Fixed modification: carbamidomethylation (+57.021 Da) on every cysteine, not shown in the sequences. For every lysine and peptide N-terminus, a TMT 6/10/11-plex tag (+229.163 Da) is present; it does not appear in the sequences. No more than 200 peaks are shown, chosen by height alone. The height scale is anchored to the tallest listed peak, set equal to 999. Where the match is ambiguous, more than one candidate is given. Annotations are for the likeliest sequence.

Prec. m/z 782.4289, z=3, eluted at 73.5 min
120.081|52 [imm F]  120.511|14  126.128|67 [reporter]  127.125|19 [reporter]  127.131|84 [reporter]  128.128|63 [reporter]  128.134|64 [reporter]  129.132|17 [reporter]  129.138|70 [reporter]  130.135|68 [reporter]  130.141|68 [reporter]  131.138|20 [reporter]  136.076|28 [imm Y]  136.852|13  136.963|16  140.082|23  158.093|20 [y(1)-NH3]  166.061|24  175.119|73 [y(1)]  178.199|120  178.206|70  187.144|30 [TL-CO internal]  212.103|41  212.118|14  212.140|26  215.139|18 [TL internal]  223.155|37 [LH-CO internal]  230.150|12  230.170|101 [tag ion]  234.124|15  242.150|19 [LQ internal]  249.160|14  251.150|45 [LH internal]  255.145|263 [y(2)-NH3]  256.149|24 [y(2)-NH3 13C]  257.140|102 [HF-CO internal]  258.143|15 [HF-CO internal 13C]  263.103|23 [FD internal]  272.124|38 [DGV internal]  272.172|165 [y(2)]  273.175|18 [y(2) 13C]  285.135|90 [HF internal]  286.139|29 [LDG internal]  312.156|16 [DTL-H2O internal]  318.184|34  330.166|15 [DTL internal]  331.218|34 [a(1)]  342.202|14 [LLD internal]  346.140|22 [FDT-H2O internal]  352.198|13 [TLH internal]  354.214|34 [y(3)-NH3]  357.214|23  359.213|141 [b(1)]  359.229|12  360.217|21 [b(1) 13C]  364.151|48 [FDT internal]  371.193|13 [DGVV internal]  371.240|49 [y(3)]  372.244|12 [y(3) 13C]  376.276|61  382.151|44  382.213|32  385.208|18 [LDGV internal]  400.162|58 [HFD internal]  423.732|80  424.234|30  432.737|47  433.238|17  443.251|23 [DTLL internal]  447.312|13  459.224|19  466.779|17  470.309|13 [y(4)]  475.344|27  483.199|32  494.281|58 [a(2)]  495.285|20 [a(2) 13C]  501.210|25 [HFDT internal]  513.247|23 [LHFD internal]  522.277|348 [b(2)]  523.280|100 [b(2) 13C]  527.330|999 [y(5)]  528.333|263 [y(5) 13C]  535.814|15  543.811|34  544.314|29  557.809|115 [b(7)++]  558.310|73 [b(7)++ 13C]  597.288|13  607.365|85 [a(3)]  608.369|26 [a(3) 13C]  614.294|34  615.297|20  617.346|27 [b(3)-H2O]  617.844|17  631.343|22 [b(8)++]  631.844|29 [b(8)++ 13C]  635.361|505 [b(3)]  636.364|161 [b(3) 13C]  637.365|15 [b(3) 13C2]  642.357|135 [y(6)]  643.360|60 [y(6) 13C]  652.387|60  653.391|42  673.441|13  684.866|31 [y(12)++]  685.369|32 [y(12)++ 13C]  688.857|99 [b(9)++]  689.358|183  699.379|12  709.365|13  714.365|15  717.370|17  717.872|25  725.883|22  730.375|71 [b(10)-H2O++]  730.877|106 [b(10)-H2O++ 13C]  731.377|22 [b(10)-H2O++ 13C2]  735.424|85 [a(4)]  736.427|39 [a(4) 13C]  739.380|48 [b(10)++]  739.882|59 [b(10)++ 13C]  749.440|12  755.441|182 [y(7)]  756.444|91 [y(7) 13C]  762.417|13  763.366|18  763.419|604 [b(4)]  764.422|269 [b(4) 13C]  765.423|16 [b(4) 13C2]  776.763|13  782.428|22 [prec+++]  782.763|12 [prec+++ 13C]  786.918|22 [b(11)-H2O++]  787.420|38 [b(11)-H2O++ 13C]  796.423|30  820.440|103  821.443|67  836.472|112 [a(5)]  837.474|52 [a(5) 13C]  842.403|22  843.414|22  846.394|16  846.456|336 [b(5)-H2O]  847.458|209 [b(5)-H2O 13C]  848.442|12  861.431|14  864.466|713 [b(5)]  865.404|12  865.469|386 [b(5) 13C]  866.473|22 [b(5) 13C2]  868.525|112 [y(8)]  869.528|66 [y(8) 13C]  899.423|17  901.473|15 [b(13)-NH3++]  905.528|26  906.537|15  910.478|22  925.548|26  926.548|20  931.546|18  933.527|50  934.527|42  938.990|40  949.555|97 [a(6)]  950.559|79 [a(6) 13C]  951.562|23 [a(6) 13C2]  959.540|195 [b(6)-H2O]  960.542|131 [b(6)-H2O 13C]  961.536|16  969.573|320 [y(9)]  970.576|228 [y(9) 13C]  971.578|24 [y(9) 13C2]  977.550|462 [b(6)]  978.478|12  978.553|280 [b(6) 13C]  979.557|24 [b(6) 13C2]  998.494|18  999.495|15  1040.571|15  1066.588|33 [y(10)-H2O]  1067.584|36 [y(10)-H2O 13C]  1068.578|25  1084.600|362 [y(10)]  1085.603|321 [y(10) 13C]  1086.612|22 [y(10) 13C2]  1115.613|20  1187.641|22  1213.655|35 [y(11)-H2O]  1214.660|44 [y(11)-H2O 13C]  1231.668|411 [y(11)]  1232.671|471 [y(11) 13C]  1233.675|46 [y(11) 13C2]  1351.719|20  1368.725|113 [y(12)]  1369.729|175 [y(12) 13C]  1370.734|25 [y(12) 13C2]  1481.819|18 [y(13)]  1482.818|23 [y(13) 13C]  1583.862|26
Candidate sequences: {"EYLQTLHFDTLLDGVVPR": "firm, 99%"}
Formula: C105[13C]4H170N25[15N]O31
Mass error: +0.8 ppm
Intensity explained: 85%
Precursor neutral mass: 2344.265 Da
Order not fixed by the main ion series: none

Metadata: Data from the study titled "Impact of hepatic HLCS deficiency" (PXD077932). This one is from Mus musculus. The sample: run type: fraction series; material: liver; genotype: Hlcs floxed; time: 24 h fasted; tmt mix: eGFP-injected control and iCre-injected Hlcs liver knockout; fraction: 10. Digestion: trypsin. Acquisition: HCD on Orbitrap Fusion Lumos.